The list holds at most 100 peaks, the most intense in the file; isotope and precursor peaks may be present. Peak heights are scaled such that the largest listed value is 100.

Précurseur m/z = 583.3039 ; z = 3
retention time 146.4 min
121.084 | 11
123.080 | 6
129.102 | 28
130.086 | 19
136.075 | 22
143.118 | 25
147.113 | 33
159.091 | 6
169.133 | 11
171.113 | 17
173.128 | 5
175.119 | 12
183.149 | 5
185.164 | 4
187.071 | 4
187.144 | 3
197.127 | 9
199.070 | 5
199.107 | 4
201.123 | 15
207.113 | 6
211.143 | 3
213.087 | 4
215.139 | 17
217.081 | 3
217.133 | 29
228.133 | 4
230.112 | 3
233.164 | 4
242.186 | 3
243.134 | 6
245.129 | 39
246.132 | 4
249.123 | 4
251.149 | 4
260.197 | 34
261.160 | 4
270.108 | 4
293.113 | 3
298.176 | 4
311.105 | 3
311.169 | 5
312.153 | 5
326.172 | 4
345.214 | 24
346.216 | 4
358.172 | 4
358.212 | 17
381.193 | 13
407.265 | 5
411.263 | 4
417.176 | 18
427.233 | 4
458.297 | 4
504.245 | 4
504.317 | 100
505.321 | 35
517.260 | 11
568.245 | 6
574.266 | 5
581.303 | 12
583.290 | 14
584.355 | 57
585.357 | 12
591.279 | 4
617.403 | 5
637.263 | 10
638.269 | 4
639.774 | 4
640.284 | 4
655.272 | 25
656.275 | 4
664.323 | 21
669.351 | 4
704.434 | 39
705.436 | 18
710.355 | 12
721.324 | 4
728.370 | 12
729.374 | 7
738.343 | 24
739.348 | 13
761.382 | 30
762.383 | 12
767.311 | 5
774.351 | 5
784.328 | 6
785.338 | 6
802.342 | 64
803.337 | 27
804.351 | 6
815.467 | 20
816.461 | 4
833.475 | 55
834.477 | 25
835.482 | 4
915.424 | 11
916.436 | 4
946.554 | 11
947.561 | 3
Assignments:
147.113 y1 +K
260.197 y2 +L
407.265 y3 +F
504.317 y4 +P
617.403 y5 +L
704.434 y6 +S
833.475 y7 +E
946.554 y8 +I
568.245 b4
655.272 b5 +S
802.342 b6 +F
915.424 b7 +I
129.102 y1-H2O
130.086 y1-NH3
242.186 y2-H2O
815.467 y7-H2O
728.370 y12-NH3²⁺
504.245 b4-CH4SO
591.279 b5-CH4SO
637.263 b5-H2O
738.343 b6-CH4SO
784.328 b6-H2O
774.351 a6
173.128 internal SL-CO
183.149 internal LP-CO
199.070 internal ES-H2O
201.123 internal SL
211.143 internal LP
215.139 internal IE-CO
217.081 internal ES
217.133 internal PF-CO
233.164 internal FI-CO
243.134 internal IE
245.129 internal PF
261.160 internal FI
293.113 internal YE
298.176 internal SLP
311.105 internal M(+15.99)Y
358.212 internal LPF
136.075 immonium Y
246.132 internal PF+i
505.321 y4+i
638.269 b5-H2O+i
656.275 b5+i
705.436 y6+i
739.348 b6-CH4SO+i
785.338 b6-H2O+i
834.477 y7+i
835.482 y7+2i
916.436 b7+i
947.561 y8+i
Sequence: KM(+15.99)YESFIESLPFLK
Certainty: firm, 99%
Other contenders: n/a
Modified residues: oxidation on M2
Chemical formula: C83H126N16O23S
Monoisotopic mass: 1746.8902 Da
Error: -0.2 ppm
Matched intensity: 63%
Bond coverage: 10 of 13
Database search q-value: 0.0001
Source protein: cAMP-dependent protein kinase type II-beta regulatory subunit (Prkar2b, P31324)
Stretches of unproven order: K1-E4

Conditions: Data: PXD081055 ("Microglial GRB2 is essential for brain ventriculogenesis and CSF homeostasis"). The sample is from Mus musculus. The sample: material: whole brain; genotype: wild type (Grb2 fl/fl control). The proteins had been digested by trypsin. The peptide ions were fragmented by HCD; the mass spectrometer was Q Exactive Plus.